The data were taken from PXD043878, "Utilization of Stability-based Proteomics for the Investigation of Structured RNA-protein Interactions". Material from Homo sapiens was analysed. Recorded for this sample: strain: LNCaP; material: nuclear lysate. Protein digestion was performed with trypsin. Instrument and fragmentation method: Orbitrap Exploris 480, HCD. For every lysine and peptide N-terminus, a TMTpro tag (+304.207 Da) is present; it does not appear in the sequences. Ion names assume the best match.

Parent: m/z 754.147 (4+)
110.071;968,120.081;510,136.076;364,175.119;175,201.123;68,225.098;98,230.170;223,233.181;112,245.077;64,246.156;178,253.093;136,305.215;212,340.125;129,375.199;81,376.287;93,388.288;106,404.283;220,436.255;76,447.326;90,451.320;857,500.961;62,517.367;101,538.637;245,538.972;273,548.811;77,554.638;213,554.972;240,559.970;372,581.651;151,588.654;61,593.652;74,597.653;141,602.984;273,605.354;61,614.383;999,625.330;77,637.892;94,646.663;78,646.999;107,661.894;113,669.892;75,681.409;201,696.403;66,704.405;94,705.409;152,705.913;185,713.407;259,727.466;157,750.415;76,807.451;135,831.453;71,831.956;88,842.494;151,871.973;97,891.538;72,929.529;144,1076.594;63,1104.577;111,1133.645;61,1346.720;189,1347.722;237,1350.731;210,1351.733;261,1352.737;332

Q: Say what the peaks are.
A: 110.071 immonium H | 120.081 immonium F | 136.076 immonium Y | 201.123 IS internal | 225.098 SH internal | 245.077 DE internal | 253.093 HD internal | 305.215 cleaved tag | 340.125 SHD internal | 436.255 b1+ | 451.320 y1+ | 548.811 b6++ | 554.638 b11+++ | 554.972 b11+++ M+1 | 597.653 b12+++ | 605.354 b7++ | 614.383 y2+ | 646.663 b13+++ | 646.999 b13+++ M+1 | 661.894 b8++ | 696.403 b9-H2O++ | 705.409 b9++ | 705.913 b9++ M+1 | 727.466 y3+ | 831.453 b11++ | 831.956 b11++ M+1 | 842.494 y4+ | 929.529 y5+ | 1076.594 y6+

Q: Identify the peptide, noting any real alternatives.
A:
* MIIYRDLISHDEM(ox)FSDIYK: 0.99

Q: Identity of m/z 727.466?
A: The ion y3+ accounts for m/z 727.466: the last 3 residues (IYK), charge 1+.